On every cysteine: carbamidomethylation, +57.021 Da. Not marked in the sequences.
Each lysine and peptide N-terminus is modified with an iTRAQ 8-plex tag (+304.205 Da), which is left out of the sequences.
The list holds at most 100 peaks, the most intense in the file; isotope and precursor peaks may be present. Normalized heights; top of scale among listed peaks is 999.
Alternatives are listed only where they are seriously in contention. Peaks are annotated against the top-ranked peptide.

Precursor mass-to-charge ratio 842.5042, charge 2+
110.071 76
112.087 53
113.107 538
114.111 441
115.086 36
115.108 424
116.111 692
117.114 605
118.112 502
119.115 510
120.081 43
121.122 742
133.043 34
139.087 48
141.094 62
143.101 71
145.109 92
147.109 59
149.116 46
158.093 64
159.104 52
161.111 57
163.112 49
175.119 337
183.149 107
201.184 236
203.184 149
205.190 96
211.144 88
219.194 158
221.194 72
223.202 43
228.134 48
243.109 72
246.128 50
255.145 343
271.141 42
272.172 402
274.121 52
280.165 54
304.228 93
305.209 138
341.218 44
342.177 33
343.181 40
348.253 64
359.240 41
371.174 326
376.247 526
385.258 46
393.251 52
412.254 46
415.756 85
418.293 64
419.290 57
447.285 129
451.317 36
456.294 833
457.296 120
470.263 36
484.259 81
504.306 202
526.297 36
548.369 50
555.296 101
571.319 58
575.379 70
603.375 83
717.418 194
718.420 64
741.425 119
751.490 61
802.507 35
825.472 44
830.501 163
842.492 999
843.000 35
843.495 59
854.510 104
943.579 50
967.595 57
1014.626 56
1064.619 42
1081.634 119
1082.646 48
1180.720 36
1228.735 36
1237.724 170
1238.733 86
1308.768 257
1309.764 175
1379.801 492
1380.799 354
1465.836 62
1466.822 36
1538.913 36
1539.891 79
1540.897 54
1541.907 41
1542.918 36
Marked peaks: imm. R-NH3 at 112.087; tag reporter at 113.107; tag reporter at 114.111; tag reporter at 115.108; tag reporter at 116.111; tag reporter at 117.114; tag reporter at 118.112; tag reporter at 119.115; tag reporter at 121.122; y1-NH3 at 158.093; y1 at 175.119; int. IP-CO at 183.149; int. IP at 211.144; int. NL at 228.134; y2-NH3 at 255.145; int. GVN at 271.141; y2 at 272.172; int. NLL at 341.218; int. AGVN at 342.177; a1 at 348.253; b1 at 376.247; y3 at 385.258; int. NLLA at 412.254; a2 at 419.290; b2 at 447.285; y4 at 456.294; y4 isotope at 457.296; b3 at 504.306; y5 at 571.319; a4 at 575.379; b4 at 603.375; b5 at 717.418; b5 isotope at 718.420; y7 at 741.425; a6 at 802.507; b6 at 830.501; y8 at 854.510; b7 at 943.579; y9 at 967.595; b8 at 1014.626; y10-NH3 at 1064.619; y10 at 1081.634; y10 isotope at 1082.646; y11 at 1180.720; b10 at 1228.735; y12 at 1237.724; y12 isotope at 1238.733; y13 at 1308.768; y13 isotope at 1309.764
Suggested sequence: AAGVNLLAVDAIPR (high, 99%)
Mods: only the fixed ones
Calculated monoisotopic mass: 1682.9986 Da
Precursor mass error: -2.8 ppm
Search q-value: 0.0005
Protein: proton-translocating NAD(P)(+) transhydrogenase (PHATR_10581, B5Y5A5)
Protein positions: 118-131
Organism: Phaeodactylum tricornutum
Stretches of unproven order: none

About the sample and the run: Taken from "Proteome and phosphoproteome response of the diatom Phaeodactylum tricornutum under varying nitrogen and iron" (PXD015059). The sample analysed here came from Phaeodactylum tricornutum. Recorded for this sample: material: cells. The enzyme used for digestion was trypsin. Spectrometer: LTQ Orbitrap Velos.